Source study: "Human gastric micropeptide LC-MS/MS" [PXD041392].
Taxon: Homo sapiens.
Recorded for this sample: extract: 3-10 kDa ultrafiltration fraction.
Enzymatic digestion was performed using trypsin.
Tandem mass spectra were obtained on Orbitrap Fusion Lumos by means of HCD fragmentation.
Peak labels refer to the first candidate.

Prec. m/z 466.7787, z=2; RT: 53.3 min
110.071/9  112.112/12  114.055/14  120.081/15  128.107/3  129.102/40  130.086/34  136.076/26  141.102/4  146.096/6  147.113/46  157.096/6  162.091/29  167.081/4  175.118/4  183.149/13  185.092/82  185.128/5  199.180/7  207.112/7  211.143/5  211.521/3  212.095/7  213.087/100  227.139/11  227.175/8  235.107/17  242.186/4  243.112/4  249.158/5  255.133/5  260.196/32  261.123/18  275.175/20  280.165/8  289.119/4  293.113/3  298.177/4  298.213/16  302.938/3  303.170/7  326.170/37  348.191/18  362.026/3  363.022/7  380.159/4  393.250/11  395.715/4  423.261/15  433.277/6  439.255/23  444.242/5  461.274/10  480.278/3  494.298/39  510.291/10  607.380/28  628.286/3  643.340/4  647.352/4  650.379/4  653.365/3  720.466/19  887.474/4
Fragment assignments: 147.11 -> y1 | 260.20 -> y2 | 423.26 -> y3 | 494.30 -> y4 | 607.38 -> y5 | 720.47 -> y6 | 213.09 -> b2 | 326.17 -> b3 | 439.26 -> b4 | 510.29 -> b5 | 129.10 -> y1-H2O | 130.09 -> y1-NH3 | 242.19 -> y2-H2O | 185.09 -> a2 | 298.18 -> a3 | 185.13 -> int. IA | 199.18 -> int. LI-CO | 207.11 -> int. AY-CO | 227.18 -> int. LI | 235.11 -> int. AY | 298.21 -> int. LIA | 348.19 -> int. IAY | 461.27 -> int. LIAY | 136.08 -> Y immonium
Best match: (+26)-ADLIAYLK (0.90)
Mass error: +5.3 ppm
Share of listed intensity explained: 69%
Backbone bonds with an ion: 6 of 7
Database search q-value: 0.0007
Protein match: Cytochrome c (CYCS, P99999)
Species: Homo sapiens
Observed mass: 931.543 Da